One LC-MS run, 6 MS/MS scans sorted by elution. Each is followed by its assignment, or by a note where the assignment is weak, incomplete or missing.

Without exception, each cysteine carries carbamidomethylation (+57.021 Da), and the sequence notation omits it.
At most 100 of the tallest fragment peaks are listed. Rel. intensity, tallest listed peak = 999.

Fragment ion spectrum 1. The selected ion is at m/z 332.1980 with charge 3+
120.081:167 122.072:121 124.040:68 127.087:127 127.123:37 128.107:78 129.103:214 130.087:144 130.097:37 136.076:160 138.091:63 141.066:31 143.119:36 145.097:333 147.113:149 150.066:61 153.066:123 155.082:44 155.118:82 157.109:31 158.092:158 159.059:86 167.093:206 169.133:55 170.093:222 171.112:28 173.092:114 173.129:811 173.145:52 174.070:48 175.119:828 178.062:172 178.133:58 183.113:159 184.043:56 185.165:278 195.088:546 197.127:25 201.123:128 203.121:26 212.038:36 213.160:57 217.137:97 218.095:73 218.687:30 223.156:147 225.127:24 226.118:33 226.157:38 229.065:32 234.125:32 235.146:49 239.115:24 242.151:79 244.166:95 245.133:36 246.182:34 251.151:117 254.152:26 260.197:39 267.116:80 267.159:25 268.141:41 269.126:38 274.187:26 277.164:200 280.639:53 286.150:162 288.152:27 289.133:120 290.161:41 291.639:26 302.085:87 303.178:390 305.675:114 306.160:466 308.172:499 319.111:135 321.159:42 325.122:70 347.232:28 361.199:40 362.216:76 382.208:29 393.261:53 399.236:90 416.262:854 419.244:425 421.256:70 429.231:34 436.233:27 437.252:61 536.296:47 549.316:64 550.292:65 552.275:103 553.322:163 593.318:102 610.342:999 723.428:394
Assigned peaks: y1+ at 175.119, y2+ at 303.178, y3+ at 416.262, y4+ at 553.322, y4++ at 277.164, y5+ at 610.342, y5++ at 305.675, y6+ at 723.428, y6++ at 362.216, b2+ at 173.092, y1-H2O+ at 157.109, y1-NH3+ at 158.092, y2-NH3+ at 286.150, y3-NH3+ at 399.236, y4-NH3+ at 536.296, y5-NH3+ at 593.318, b2-H2O+ at 155.082, b3-H2O+ at 254.152, a2+ at 145.097, a3+ at 244.166, internal-LGH at 308.172, internal-LGHI at 421.256, internal-GHIQ at 436.233
First choice: ATVLGHIQR
Estimated confidence: 99%
Monoisotopic mass: 993.5720 Da | Precursor error: +0.2 ppm | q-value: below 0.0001 | Species: Proteus mirabilis

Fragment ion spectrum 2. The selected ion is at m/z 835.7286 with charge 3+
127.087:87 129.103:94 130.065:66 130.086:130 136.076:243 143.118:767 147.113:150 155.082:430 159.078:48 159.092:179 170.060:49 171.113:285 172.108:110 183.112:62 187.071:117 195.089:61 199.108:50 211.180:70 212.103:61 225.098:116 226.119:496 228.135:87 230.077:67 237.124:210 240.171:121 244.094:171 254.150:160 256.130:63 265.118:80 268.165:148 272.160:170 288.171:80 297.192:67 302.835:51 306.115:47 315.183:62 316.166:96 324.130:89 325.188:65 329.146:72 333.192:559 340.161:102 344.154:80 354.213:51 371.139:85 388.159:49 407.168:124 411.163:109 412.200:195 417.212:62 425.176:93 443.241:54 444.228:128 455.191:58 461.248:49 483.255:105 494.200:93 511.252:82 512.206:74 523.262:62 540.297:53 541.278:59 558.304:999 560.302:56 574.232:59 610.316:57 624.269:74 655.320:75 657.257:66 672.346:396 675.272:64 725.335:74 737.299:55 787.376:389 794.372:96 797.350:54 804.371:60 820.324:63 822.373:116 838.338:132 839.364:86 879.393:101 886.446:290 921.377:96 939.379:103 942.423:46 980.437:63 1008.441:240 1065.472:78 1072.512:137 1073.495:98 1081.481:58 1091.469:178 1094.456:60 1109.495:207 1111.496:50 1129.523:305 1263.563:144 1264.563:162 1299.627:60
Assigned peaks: y1+ at 147.113, y2+ at 333.192, y3+ at 461.248, y4+ at 558.304, y5+ at 672.346, y6+ at 787.376, y7+ at 886.446, y9+ at 1072.512, y10+ at 1129.523, y12+ at 1299.627, b2+ at 171.113, b3+ at 272.160, b7+ at 822.373, b8+ at 879.393, b9+ at 1008.441, b10+ at 1109.495, b12+ at 1263.563, y1-H2O+ at 129.103, y1-NH3+ at 130.086, y2-H2O+ at 315.183, y2-NH3+ at 316.166, y3-H2O+ at 443.241, y3-NH3+ at 444.228, y4-NH3+ at 541.278, y5-NH3+ at 655.320, y10-H2O+ at 1111.496, b3-H2O+ at 254.150, b4-H2O+ at 417.212, b7-H2O+ at 804.371, b10-H2O+ at 1091.469, a2+ at 143.118, internal-PG-CO at 127.087, internal-PG at 155.082, internal-GE-CO at 159.078, internal-GE at 187.071, internal-HG at 195.089, internal-TP at 199.108, internal-NP at 212.103, internal-SH at 225.098, internal-PQ at 226.119, internal-GLG at 228.135, internal-DN at 230.077, internal-TY-CO at 237.124, internal-GGE at 244.094, internal-TPG at 256.130, internal-TY at 265.118, internal-PGL at 268.165, internal-HGE at 324.130, internal-PGLG at 325.188, internal-VDN at 329.146, internal-NPQ at 340.161, internal-YSH at 388.159, internal-SHGE at 411.163, internal-PQW at 412.200, internal-HGET at 425.176, internal-DNPQ at 455.191, internal-PGLGGE at 511.252, immonium Y at 136.076, immonium W at 159.092, b12+ isotope at 1264.563
First choice: GITYYSHGETPGLGGEVDNPQWK
Estimated confidence: 99%
Monoisotopic mass: 2504.1608 Da | Precursor error: +1.3 ppm | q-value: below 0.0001 | Species: Proteus mirabilis

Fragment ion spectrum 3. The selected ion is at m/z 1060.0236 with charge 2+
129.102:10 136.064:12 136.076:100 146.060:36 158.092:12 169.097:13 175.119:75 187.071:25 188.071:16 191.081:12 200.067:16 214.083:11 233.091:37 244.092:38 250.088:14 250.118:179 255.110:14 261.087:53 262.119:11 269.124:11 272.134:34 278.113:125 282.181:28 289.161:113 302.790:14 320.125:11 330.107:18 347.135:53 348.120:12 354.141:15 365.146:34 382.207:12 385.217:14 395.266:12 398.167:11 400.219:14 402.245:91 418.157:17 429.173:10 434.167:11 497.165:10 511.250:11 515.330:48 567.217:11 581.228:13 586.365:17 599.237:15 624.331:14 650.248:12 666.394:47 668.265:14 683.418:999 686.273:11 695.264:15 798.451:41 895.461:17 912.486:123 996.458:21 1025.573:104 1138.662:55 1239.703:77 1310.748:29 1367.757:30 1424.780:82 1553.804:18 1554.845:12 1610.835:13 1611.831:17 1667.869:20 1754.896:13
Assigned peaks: y1+ at 175.119, y2+ at 289.161, y3+ at 402.245, y4+ at 515.330, y5+ at 586.365, y6+ at 683.418, y7+ at 798.451, y8+ at 912.486, y9+ at 1025.573, y10+ at 1138.662, y11+ at 1239.703, y12+ at 1310.748, y13+ at 1367.757, y14+ at 1424.780, y16+ at 1610.835, y17+ at 1667.869, y18+ at 1754.896, b2+ at 278.113, b3+ at 365.146, b7+ at 695.264, y1-NH3+ at 158.092, y2-NH3+ at 272.134, y3-NH3+ at 385.217, y6-NH3+ at 666.394, y8-NH3+ at 895.461, b2-NH3+ at 261.087, b3-H2O+ at 347.135, b3-NH3+ at 348.120, b4-H2O+ at 434.167, a2+ at 250.118, internal-PA at 169.097, internal-GE at 187.071, internal-GGE at 244.092, internal-PAL at 282.181, internal-PALI at 395.266, internal-NDPA at 398.167, immonium Y at 136.076, y16+ isotope at 1611.831
First choice: NYSSGGEGGATLINDPALINR
Estimated confidence: 99%
Monoisotopic mass: 2118.0342 Da | Precursor error: -0.7 ppm | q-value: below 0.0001 | Species: Proteus mirabilis

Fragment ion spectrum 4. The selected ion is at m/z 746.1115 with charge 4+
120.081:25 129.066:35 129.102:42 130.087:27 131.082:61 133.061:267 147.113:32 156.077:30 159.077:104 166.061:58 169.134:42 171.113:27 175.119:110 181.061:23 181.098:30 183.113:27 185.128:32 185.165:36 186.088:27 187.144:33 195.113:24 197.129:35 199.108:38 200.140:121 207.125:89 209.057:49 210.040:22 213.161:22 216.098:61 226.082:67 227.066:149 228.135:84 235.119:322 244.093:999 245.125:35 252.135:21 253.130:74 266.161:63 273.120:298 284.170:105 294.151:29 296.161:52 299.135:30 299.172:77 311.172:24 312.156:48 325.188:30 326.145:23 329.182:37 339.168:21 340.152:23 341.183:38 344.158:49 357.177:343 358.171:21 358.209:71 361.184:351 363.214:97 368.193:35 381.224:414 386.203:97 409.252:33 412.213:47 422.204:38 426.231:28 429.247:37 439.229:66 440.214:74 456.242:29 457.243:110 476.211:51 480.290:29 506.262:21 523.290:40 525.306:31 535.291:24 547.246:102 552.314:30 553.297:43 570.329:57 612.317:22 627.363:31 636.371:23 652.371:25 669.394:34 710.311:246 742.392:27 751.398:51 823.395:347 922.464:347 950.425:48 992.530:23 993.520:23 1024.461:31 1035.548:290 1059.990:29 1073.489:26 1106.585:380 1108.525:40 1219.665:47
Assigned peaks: y1+ at 147.113, y2+ at 284.170, y3+ at 381.224, y4+ at 480.290, y5+ at 627.363, y6+ at 742.392, y8+ at 992.530, b2+ at 244.093, b3+ at 357.177, b4+ at 456.242, b5+ at 553.297, b7+ at 751.398, y1-H2O+ at 129.102, y1-NH3+ at 130.087, y2-H2O+ at 266.161, y3-H2O+ at 363.214, b2-H2O+ at 226.082, b2-NH3+ at 227.066, b3-H2O+ at 339.168, b3-NH3+ at 340.152, b5-H2O+ at 535.291, a2+ at 216.098, a3+ at 329.182, a5+ at 525.306, internal-PPT at 296.161, internal-PTIN at 426.231, internal-PPTIN at 523.290, internal-PPTINL at 636.371, immonium F at 120.081
First choice: DQIVPPTINLDNQDEHCHLDFVPHK
Estimated confidence: 99%
Monoisotopic mass: 2980.4138 Da | Precursor error: +1.1 ppm | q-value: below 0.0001 | Species: Proteus mirabilis

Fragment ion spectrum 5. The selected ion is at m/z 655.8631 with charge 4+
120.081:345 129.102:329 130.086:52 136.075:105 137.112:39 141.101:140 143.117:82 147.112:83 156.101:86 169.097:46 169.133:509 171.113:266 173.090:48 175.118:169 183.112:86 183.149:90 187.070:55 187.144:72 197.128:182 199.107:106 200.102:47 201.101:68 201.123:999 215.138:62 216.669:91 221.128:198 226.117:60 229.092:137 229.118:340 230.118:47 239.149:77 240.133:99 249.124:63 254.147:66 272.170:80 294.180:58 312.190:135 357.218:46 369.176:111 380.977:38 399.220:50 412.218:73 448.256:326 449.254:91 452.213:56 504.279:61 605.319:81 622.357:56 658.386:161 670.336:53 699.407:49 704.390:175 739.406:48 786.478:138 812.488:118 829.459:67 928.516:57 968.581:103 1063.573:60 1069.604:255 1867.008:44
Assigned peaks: y1+ at 147.112, y2+ at 294.180, y4+ at 448.256, y6+ at 658.386, y7+ at 786.478, y10+ at 1069.604, b2+ at 229.118, b4+ at 399.220, y1-H2O+ at 129.102, y1-NH3+ at 130.086, a2+ at 201.123, internal-GAP at 226.117, internal-PVG at 254.147, internal-PVGD at 369.176, internal-KPAD at 412.218, immonium F at 120.081, b2+ isotope at 230.118
First choice: DILGAPVGDTLTAAQKPADKPLPGFK
Estimated confidence: 90%
Monoisotopic mass: 2619.4272 Da | Precursor error: -1.5 ppm | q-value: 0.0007 | Species: Proteus mirabilis

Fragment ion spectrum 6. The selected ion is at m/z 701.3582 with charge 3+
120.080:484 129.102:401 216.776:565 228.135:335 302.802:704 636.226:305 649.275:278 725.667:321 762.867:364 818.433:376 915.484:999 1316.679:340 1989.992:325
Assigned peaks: y7+ at 818.433, y8+ at 915.484, b2+ at 228.135
First choice: INMMEQVLDIPSQEVISR
Estimated confidence: 60%

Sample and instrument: The study covers Candida albicans and Proteus mirabilis HI4320. Sample details: strain: HI4320; medium: KBM cell culture medium; treatment: none (unconditioned medium); time: 5 h. Cleaved with trypsin. Instrument of acquisition: Q Exactive HF.